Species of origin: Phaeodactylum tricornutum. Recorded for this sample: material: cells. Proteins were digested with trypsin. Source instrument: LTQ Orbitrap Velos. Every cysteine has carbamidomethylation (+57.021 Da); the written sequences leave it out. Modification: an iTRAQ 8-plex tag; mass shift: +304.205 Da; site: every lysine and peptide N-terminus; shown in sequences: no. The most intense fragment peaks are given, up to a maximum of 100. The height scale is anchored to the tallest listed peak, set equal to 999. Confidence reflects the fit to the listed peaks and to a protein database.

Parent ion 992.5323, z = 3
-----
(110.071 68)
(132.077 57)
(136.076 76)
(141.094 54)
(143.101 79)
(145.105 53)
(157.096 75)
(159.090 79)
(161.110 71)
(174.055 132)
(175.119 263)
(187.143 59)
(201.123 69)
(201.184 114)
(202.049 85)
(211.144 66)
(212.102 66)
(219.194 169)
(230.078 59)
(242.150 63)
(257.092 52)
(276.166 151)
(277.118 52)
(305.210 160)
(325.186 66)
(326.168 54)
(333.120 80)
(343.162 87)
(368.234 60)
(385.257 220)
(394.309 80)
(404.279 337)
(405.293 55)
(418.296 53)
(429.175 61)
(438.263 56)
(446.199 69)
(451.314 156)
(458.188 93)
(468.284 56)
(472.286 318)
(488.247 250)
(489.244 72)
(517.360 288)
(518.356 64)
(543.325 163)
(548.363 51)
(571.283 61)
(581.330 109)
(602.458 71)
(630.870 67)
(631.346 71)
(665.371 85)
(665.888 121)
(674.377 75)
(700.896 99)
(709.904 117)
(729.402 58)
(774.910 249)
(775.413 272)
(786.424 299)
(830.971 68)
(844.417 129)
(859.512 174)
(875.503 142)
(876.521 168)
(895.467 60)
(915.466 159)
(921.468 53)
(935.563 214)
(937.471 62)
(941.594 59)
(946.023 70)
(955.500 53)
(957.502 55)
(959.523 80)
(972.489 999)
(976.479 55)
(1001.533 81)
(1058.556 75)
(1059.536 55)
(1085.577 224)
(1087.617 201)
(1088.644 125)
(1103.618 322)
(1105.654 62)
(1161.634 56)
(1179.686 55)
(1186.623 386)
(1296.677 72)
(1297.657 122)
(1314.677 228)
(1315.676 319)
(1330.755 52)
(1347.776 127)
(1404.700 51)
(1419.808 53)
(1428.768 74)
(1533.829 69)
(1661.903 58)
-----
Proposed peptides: {"RLDFVPEVSALEQETIQIDPDTR": "99%"}
Modifications: only the fixed ones | Molecular formula: C123[13C]7H211N34[15N]O44 | Mass error: +6.6 ppm | Explained intensity: 27% | Bonds covered: 13 of 22 | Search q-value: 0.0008 | Source protein: 40S ribosomal protein S17 (PTTT1_LOCUS51607, A0A8J9X8E5) | Protein positions: 79-101 | Protein's organism: Phaeodactylum tricornutum | Measured neutral mass: 2974.575 Da | Order taken from the database: R1-V5, L11-E12, Q13-E14, Q17-D19, P20-D21
Labelled peaks:
m/z 175.119: y1
m/z 276.166: y2
m/z 468.284: b5++
m/z 488.247: y4
m/z 581.330: b7++
m/z 630.870: b8++
m/z 665.371: b9-H2O++
m/z 674.377: b9++
m/z 700.896: b10-H2O++
m/z 709.904: b10++
m/z 830.971: b12++
m/z 844.417: y7
m/z 935.563: b5
m/z 957.502: y8
m/z 959.523: b14++
m/z 972.489: y17++
m/z 1001.533: b15-NH3++
m/z 1058.556: y9
m/z 1161.634: b7
m/z 1297.657: y11-H2O
m/z 1330.755: b9-NH3
m/z 1347.776: b9